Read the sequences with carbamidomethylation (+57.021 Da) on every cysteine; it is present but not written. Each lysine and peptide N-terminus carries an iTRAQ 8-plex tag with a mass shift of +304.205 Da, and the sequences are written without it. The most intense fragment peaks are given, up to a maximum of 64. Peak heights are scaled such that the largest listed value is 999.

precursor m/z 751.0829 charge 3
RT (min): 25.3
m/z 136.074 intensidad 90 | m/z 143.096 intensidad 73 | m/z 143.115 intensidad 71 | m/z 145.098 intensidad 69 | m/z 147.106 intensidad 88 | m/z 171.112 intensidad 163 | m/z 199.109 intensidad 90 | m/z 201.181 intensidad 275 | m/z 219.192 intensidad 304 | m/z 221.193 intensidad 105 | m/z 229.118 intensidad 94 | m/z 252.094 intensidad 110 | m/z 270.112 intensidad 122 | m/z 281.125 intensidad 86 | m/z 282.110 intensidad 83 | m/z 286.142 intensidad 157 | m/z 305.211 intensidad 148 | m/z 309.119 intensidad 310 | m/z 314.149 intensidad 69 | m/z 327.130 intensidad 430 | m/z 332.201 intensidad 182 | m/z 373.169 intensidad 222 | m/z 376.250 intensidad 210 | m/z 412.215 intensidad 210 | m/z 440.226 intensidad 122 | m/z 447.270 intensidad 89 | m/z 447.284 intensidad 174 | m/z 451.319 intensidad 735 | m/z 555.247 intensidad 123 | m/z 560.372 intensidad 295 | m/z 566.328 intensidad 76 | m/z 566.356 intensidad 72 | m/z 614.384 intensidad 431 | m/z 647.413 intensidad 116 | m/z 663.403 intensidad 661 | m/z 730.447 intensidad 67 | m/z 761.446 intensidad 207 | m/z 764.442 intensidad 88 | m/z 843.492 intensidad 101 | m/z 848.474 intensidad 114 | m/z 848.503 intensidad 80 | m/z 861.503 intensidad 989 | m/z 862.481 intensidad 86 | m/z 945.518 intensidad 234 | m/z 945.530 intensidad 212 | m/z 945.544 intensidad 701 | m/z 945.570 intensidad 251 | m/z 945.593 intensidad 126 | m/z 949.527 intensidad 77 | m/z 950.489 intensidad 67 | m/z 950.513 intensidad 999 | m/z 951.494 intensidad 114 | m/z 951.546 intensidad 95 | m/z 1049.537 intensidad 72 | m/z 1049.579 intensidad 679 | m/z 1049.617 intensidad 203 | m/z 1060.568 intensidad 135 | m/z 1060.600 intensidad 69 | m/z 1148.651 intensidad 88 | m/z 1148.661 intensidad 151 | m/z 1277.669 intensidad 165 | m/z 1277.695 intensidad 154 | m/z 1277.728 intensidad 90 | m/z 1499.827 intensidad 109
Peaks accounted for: 451.32: y1 +K | 566.36: y2 +D | 663.40: y3 +P | 332.20: y3^2+ | 764.44: y4 +T | 861.50: y5 +P | 376.25: b1 +A | 447.28: b2 +A | 560.37: b3 +L | 647.41: b4 +S | 950.51: b7 +TSD | 1049.58: b8 +V | 1148.65: b9 +V | 1277.70: b10 +E | 843.49: y5-H2O | 730.45: b5-H2O | 171.11: internal PT-CO | 199.11: internal PT | 229.12: internal VE | 305.21: whole tag
Proposed sequence: AALSTSDVVELPTPDK, confident
Modified residues: only the fixed ones | Formula: C85[13C]14H167N23[15N]2O33 | Calculated monoisotopic mass: 2250.2569 Da | Mass error: -13.3 ppm | Share of listed intensity explained: 46% | Bond coverage: 13 of 15 | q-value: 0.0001 | Neutral mass: 2250.227 Da | Order not shown by the fragments: T5-D7

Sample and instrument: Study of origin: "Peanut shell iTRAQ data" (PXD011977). The biological source of the sample is Arachis hypogaea. Experimental condition: run type: fraction series; material: shell; extract: high-pH reversed-phase peptide fraction; itraq channels: mixed treatment conditions. Proteolytic enzyme: trypsin. The spectra were recorded on TripleTOF 5600.